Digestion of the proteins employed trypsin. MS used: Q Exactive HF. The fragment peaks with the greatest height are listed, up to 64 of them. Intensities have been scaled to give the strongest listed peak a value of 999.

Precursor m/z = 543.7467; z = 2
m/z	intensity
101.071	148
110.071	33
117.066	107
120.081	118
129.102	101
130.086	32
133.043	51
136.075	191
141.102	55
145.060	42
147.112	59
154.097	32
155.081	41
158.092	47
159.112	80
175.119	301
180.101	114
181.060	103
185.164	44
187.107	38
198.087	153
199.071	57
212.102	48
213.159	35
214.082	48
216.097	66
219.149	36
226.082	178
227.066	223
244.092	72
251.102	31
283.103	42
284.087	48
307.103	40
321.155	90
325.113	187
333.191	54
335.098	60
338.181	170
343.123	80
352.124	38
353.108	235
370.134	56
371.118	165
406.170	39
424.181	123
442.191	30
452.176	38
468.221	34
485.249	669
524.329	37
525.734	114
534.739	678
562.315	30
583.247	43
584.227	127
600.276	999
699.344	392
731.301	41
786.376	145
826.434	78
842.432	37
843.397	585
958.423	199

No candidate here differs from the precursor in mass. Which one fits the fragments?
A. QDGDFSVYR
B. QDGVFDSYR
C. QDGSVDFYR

Selected: C, QDGSVDFYR. A count of matched b and y ions gives 6 for A, 6 for B and 9 for C.

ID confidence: 0.99
Identified fragments: a1 (101.07), internal GS-CO (117.07), Imm-F (120.08), Imm-Y (136.08), internal GS (145.06), y1-NH3 (158.09), internal SV-CO (159.11), y1 (175.12), internal SV (187.11), a2 (216.10), b2-H2O (226.08), b2-NH3 (227.07), b2 (244.09), b3-H2O (283.10), b3-NH3 (284.09), y2-NH3 (321.16), y2 (338.18), b4-H2O (370.13), b4-NH3 (371.12), y3-NH3 (468.22), y3 (485.25), p-H2O++ (534.74), y4-NH3 (583.25), b6-H2O (584.23), y4 (600.28), y5 (699.34), b7-H2O (731.30), y6 (786.38), y7 (843.40), y8 (958.42)